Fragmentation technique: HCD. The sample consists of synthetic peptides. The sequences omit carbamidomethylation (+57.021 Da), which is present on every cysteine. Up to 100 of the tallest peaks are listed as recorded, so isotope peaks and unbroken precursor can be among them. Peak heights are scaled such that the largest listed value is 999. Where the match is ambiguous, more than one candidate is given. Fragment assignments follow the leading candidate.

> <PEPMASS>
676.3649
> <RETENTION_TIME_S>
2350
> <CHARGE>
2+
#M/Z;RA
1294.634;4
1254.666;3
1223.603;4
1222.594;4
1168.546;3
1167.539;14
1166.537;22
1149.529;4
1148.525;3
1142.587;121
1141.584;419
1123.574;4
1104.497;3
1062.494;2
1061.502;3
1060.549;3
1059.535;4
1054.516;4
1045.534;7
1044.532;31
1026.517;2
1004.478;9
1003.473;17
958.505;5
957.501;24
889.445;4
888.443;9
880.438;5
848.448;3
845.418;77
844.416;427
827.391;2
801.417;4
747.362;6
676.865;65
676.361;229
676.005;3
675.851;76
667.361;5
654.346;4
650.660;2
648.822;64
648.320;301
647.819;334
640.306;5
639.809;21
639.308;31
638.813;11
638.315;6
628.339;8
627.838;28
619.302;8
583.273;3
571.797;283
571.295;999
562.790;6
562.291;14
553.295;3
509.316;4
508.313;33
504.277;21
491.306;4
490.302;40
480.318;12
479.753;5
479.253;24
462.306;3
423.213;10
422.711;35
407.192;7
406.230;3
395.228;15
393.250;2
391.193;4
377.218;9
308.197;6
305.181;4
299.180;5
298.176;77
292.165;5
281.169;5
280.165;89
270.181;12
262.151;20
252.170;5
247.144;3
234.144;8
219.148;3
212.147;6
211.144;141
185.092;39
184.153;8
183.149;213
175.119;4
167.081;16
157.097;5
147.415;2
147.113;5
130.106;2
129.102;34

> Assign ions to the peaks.
  175.119 y1 +R
  262.151 y2 +S
  391.193 y3 +E
  504.277 y4 +L
  619.302 y5 +D
  747.362 y6 +Q
  844.416 y7 +P
  422.711 y7++
  957.501 y8 +I
  479.253 y8++
  1044.532 y9 +S
  1141.584 y10 +P
  571.295 y10++
  1254.666 y11 +I
  627.838 y11++
  211.144 b2 +PI
  308.197 b3 +P
  395.228 b4 +S
  508.313 b5 +I
  848.448 b8 +PQD
  827.391 y7-NH3
  1026.517 y9-H2O
  1123.574 y10-H2O
  562.291 y10-H2O++
  377.218 b4-H2O
  490.302 b5-H2O
  183.149 a2
  480.318 a5
  667.361 parent-H2O++
  676.361 parent++
  157.097 int PS-CO
  167.081 int PS-H2O
  185.092 int PS
  280.165 int IPS-H2O
  298.176 int IPS
  583.273 int PQDLE
  638.315 int PSIPQD
  184.153 a2 iso1
  212.147 b2 iso1
  281.169 int IPS-H2O iso1
  299.180 int IPS iso1
  423.213 y7++ iso1
  479.753 y8++ iso1
  491.306 b5-H2O iso1
  509.316 b5 iso1
  562.790 y10-H2O++ iso1
  571.797 y10++ iso1
  628.339 y11++ iso1
  676.865 parent++ iso1
  845.418 y7 iso1
  958.505 y8 iso1
  1045.534 y9 iso1
  1142.587 y10 iso1

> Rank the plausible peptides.
PIPSIPQDLESR (0.99)

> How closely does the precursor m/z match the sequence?
Compared with the calculated m/z (676.3644), the error amounts to +0.7 ppm.

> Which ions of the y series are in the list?
y1, y2, y3, y4, y5, y6, y7, y8, y9, y10 and y11.

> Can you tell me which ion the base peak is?
m/z 571.295 = y10++; the last 10 residues (PSIPQDLESR), charge 2+.